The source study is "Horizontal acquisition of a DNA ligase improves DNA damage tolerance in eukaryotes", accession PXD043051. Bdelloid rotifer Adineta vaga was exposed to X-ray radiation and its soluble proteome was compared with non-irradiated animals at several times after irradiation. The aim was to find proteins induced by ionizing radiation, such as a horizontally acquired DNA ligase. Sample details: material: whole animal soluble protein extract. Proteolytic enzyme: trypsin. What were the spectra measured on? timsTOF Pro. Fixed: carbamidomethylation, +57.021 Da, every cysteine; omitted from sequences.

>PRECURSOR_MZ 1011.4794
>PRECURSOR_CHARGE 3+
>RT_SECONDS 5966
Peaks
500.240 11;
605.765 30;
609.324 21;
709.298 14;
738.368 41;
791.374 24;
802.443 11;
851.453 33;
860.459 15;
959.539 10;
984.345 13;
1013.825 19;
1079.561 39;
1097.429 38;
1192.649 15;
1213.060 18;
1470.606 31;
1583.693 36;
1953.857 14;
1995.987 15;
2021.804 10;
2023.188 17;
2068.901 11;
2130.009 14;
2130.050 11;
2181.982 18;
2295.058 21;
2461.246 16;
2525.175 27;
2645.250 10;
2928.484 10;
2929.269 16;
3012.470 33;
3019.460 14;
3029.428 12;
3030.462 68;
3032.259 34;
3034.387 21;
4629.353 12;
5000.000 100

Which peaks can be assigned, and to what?
609.324 → y5
738.368 → y6
851.453 → y7
1079.561 → y9
1192.649 → y10
709.298 → b7
984.345 → b9
1097.429 → b10
605.765 → b11^2
1470.606 → b13
1583.693 → b14
1953.857 → b17
2068.901 → b18
2181.982 → b19
2295.058 → b20
2525.175 → b22
500.240 → int EIEQ

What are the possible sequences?
  HNAEADACDLLMEIEQLDLIETFVDK, probability 0.99

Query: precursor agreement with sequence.
Theoretical m/z 1011.4791; mass error +0.3 ppm.

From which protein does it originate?
26S proteasome non-ATPase regulatory subunit 2 (EDS130_LOCUS25420, A0A814WBX1, Adineta ricciae), residues 183 to 208; the same sequence is also encoded elsewhere (other genes: 4).

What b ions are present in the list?
b7, b9, b10, b11, b13, b14, b17, b18, b19, b20 and b22.